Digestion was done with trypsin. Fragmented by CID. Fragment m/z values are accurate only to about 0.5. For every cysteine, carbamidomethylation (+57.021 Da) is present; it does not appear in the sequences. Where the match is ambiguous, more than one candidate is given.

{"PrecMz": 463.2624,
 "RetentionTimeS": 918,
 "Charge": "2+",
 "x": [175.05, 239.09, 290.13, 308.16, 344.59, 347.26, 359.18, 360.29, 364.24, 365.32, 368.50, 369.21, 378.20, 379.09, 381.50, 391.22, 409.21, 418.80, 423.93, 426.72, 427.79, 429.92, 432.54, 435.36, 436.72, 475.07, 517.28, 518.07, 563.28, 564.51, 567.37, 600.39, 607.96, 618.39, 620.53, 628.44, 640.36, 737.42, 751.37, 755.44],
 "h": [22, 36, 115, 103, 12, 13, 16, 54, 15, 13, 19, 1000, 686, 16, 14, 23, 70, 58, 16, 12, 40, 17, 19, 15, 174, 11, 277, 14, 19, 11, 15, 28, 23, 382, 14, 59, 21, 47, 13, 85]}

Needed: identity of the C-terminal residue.
Arginine, i.e. R.

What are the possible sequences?
AVHTGTAIR, 99%

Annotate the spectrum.
175.05 y1 | 290.13 b3-H2O | 308.16 b3 | 369.21 y7-H2O++ | 378.20 y7++ | 391.22 b4-H2O | 409.21 b4 | 418.80 y8-H2O++ | 427.79 y8++ | 517.28 y5 | 600.39 y6-H2O | 618.39 y6 | 737.42 y7-H2O | 755.44 y7